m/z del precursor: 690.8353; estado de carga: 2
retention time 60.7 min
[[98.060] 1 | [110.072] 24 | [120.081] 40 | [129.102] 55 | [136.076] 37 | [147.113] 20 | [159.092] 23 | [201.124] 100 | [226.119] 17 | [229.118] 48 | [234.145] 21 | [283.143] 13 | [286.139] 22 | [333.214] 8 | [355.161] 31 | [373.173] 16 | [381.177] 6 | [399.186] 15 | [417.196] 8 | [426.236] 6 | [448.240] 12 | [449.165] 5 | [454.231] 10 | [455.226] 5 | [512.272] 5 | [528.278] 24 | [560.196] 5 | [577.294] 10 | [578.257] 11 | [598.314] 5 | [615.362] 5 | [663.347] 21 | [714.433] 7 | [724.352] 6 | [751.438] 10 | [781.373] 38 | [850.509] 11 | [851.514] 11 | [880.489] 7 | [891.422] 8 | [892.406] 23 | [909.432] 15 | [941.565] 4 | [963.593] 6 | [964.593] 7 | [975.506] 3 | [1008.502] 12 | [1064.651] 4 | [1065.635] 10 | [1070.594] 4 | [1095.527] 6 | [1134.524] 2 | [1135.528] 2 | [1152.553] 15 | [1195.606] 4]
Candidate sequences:
* DLGSVQGFEDVSK: almost certain, 99%
Modified residues: none
Mass error: -0.6 ppm
Backbone bonds with an ion: 10 of 12
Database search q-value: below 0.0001
Protein match: Zinc finger CCCH domain-containing protein 13 (Zc3h13, E9Q784)
Measured neutral mass: 1379.656 Da
Stretches of unproven order: D1-L2, F8-E9
Fragment ions: 147.113 is y1, 234.145 is y2, 333.214 is y3, 448.240 is y4, 724.352 is y6, 781.373 is y7, 909.432 is y8, 1008.502 is y9, 1095.527 is y10, 1152.553 is y11, 229.118 is b2, 286.139 is b3, 373.173 is b4, 129.102 is y1-H2O, 891.422 is y8-H2O, 892.406 is y8-NH3, 1135.528 is y11-NH3, 355.161 is b4-H2O, 454.231 is b5-H2O, 201.124 is a2, 449.165 is internal GFED, 120.081 is imm F
Likely interfering peptide: DSLTLVFVETKK/2 at m/z 690.39, with 417.196 is b4, 751.438 is y6, 850.509 is y7, 963.593 is y8

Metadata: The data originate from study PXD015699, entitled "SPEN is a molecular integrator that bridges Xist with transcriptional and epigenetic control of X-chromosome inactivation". Sample from Mus musculus. Conditions of this sample: material: nuclear extract; extract: GFP-trap immunoprecipitate. The peptides result from digestion with trypsin. Fragment spectra were generated by HCD and measured on Q Exactive HF-X.